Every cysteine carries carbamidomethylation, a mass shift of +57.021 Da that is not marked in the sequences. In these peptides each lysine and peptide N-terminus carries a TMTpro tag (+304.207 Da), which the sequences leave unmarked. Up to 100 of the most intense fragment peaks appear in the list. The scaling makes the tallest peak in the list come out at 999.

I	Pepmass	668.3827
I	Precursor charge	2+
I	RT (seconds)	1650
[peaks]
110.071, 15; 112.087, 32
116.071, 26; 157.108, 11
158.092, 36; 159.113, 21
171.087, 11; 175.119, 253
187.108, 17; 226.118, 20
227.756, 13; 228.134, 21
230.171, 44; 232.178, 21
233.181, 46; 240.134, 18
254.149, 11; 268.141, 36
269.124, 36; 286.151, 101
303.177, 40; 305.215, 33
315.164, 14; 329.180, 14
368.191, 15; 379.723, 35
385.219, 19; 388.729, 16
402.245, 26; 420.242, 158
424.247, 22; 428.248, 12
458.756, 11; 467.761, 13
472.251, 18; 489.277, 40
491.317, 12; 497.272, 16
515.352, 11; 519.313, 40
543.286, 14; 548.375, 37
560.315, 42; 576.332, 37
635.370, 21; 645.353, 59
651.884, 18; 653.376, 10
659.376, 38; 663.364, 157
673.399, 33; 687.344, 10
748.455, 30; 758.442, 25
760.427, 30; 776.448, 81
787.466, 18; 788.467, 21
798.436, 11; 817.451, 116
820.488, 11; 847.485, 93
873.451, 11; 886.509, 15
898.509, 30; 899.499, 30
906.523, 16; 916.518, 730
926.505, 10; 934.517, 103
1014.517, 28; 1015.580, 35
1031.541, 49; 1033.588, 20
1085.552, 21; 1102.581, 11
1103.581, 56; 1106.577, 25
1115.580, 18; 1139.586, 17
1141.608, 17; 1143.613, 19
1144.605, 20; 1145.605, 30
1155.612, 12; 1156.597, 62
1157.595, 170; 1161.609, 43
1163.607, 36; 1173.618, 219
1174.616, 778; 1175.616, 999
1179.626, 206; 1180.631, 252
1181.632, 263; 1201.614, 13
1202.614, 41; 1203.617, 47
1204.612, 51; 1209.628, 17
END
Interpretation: DVGSLASVQR
Chance of being right: 99%
PTMs: only the fixed ones
Mass error: +2.2 ppm
Explained intensity: 38%
Cleavages seen: 9 of 9
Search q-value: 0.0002
Species: Homo sapiens
Neutral mass: 1334.751 Da
Identified fragments: y1 at 175.12, y2 at 303.18, y3 at 402.25, y4 at 489.28, y5 at 560.32, y6 at 673.40, y7 at 760.43, y8 at 817.45, y9 at 916.52, b1 at 420.24, b2 at 519.31, b3 at 576.33, b4 at 663.36, b5 at 776.45, b6 at 847.49, b7 at 934.52, b8 at 1033.59, y1-H2O at 157.11, y1-NH3 at 158.09, y2-NH3 at 286.15, y3-NH3 at 385.22, y4-NH3 at 472.25, y5-NH3 at 543.29, y9-H2O at 898.51, y9-NH3 at 899.50, b4-H2O at 645.35, b5-H2O at 758.44, b8-H2O at 1015.58, b9-NH3 at 1144.61, a2 at 491.32, a4 at 635.37, a5 at 748.46, a7 at 906.52, precursor-H2O 2+ at 659.38, int. SVQ at 315.16, int. GSLA at 329.18, immonium R-NH3 at 112.09, whole tag at 305.22

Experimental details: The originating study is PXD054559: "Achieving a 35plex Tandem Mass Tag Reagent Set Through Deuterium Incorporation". This one is from Homo sapiens. Sample details: material: cells. Protein digestion was performed with trypsin. Peptide fragmentation: HCD.